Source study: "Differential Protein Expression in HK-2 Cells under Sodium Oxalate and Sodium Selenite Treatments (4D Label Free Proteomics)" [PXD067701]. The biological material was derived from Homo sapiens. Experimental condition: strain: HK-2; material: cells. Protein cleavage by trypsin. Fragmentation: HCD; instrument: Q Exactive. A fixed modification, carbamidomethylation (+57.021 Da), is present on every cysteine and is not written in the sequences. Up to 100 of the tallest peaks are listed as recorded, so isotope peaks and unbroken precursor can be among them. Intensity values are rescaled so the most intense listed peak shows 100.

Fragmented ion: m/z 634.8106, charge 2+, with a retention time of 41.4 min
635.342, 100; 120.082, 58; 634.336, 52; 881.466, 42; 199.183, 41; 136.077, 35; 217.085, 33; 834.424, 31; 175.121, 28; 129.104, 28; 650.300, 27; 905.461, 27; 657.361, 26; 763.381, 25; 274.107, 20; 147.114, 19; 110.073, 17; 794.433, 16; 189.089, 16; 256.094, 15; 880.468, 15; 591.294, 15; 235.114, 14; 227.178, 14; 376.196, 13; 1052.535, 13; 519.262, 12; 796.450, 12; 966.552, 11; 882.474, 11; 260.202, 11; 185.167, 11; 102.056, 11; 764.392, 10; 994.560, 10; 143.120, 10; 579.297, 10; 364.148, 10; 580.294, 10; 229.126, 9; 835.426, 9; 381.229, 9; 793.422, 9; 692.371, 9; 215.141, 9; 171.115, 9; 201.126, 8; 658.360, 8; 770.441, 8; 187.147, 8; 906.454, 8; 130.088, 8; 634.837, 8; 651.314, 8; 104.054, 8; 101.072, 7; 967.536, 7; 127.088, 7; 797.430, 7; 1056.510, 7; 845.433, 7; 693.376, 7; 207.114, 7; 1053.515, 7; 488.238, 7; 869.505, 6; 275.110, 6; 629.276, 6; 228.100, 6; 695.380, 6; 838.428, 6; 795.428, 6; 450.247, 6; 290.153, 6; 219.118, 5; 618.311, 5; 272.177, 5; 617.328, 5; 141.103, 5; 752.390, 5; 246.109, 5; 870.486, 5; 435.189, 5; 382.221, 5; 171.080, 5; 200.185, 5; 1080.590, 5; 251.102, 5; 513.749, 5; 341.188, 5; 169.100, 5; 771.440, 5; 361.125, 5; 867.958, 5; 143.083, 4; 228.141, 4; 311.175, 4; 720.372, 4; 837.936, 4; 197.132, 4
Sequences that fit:
- SEFAALMNTER, confident
Chemical formula: C53H85N15O19S | Intensity explained: 26% | Bond coverage: 8 of 10 | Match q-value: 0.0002 | From protein: CD109 antigen (CD109, Q6YHK3) | Residues: 1192-1202 | Termini: one end was not made by the enzyme | Order not fixed by the main ion series: N8-E10
Fragment ions:
102.06  immonium E
104.05  immonium M
120.08  immonium F
175.12  y1
189.09  a2
217.09  b2
290.15  int FAA
435.19  b4
519.26  y4
591.29  y10²⁺
650.30  y5
763.38  y6
834.42  y7
835.43  y7 M+1
905.46  y8
1052.54  y9